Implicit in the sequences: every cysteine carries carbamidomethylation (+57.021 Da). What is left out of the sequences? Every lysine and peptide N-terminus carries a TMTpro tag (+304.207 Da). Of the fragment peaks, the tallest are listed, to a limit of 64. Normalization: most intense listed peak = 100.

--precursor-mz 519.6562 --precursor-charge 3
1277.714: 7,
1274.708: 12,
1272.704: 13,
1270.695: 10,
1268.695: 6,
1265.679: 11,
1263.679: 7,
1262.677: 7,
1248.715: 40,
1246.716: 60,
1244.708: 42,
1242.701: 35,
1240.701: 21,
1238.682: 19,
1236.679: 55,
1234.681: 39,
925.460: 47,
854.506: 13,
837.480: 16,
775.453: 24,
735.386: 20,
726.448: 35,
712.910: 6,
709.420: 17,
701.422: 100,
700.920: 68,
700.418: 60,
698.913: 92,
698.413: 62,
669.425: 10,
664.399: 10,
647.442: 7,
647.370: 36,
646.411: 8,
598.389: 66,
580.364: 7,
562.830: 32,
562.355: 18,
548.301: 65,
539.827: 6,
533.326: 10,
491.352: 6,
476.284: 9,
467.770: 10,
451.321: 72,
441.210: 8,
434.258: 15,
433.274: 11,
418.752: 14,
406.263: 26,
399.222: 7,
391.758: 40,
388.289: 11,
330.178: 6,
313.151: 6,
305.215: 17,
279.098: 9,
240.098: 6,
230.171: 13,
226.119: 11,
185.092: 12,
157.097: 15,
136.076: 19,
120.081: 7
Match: unknown

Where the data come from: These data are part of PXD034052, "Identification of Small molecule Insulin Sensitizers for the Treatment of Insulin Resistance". The sample derives from Mus musculus. The digest was prepared with trypsin. Note that the data were acquired on Orbitrap Eclipse with HCD fragmentation.